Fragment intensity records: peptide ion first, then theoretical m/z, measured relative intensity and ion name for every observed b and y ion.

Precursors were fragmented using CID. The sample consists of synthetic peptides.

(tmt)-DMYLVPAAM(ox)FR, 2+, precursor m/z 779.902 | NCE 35
345.197	285	b1
476.238	143	b2
639.301	285	b3
708.350	571	y6
752.385	714	b4
851.453	999	b5
920.502	143	y8
1019.543	143	b7
1083.566	143	y9

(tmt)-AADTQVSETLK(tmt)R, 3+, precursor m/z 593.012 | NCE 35
175.119	36	y1
266.692	18	y2^2+
301.207	71	b1
323.234	18	y3^2+
372.244	54	b2
373.758	606	y4^2+
438.279	36	y5^2+
481.795	54	y6^2+
487.271	928	b3
531.329	71	y7^2+
532.377	36	y2
588.319	36	b4
645.883	999	y9^2+
703.396	125	y10^2+
716.378	321	b5
738.915	321	y11^2+
746.509	36	y4
801.959	785	b11^2+
815.446	125	b6
875.551	18	y5
902.478	54	b7
962.583	54	y6
1031.521	125	b8
1061.652	18	y7
1132.568	18	b9

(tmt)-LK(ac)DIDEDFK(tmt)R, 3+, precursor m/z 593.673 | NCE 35
175.119	30	y1
266.692	10	y2^2+
340.226	799	y3^2+
343.254	40	b1
397.740	200	y4^2+
462.261	999	y5^2+
513.360	60	b2
519.775	20	y6^2+
576.317	609	y7^2+
628.387	569	b3
633.830	40	y8^2+
679.445	20	y3
718.883	60	y9^2+
741.471	60	b4
794.472	10	y4
802.950	150	b9^2+
856.498	599	b5
923.515	10	y5
985.540	70	b6
1100.567	180	b7

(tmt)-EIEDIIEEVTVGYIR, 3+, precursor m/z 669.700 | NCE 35
288.203	64	y2
304.182	43	y5^2+
354.706	21	y6^2+
359.213	21	b1
451.266	850	y3
472.297	128	b2
508.288	999	y4
533.282	64	y9^2+
589.824	106	y10^2+
601.339	128	b3
607.356	361	y5
646.366	106	y11^2+
703.880	106	y12^2+
708.404	531	y6
716.366	85	b4
807.472	149	y7
824.943	64	y14^2+
829.450	234	b5
936.515	128	y8
942.535	85	b6
1065.557	85	y9
1200.620	43	b8

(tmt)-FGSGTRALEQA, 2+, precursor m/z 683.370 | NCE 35
344.193	10	y6^2+
377.239	100	b1
418.235	120	b6^2+
423.227	10	y8^2+
434.260	40	b2
453.753	40	b7^2+
460.240	20	y4
510.295	110	b8^2+
521.292	60	b3
531.277	10	y5
574.817	999	b9^2+
578.314	50	b4
638.846	759	b10^2+
788.426	20	y7
835.462	20	b6
845.448	60	y8
932.480	70	y9
989.501	280	y10
1019.584	30	b8
1148.626	60	b9

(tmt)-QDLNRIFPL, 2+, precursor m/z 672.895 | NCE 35
229.155	170	y2
358.229	100	b1
376.223	80	y3
428.746	410	b5^2+
473.256	709	b2
485.288	210	b6^2+
489.307	20	y4
494.285	30	y8^2+
558.822	999	b7^2+
586.340	150	b3
607.348	330	b8^2+
645.408	260	y5
700.383	60	b4
759.451	110	y6
856.484	60	b5
872.535	629	y7
969.568	80	b6
987.562	160	y8
1116.636	240	b7

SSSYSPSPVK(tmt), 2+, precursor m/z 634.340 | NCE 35
376.276	120	y1
378.744	160	y5^2+
422.260	130	y6^2+
425.167	30	b4
475.344	10	y2
503.792	60	y7^2+
512.199	180	b5
547.308	80	y8^2+
572.397	240	y3
590.824	10	y9^2+
609.251	40	b6
659.429	60	y4
696.284	70	b7
756.482	999	y5
843.514	220	y6
892.405	50	b9
1006.577	10	y7

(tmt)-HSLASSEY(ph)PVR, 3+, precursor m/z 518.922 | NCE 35
175.119	190	y1
184.118	10	b1^2+
186.124	20	y3^2+
227.634	50	b2^2+
274.187	50	y2
284.176	390	b3^2+
307.639	10	y4^2+
319.695	999	b4^2+
363.211	490	b5^2+
367.229	90	b1
371.240	340	y3
372.160	270	y5^2+
406.727	280	b6^2+
415.676	519	y6^2+
454.261	360	b2
459.192	839	y7^2+
471.248	400	b7^2+
494.710	470	y8^2+
551.252	40	y9^2+
567.345	440	b3
592.763	430	b8^2+
594.768	30	y10^2+
614.270	529	y4
638.382	689	b4
641.289	40	b9^2+
690.824	160	b10^2+
725.414	460	b5
743.312	220	y5
812.446	110	b6
830.344	320	y6
917.376	270	y7
941.489	20	b7
988.414	110	y8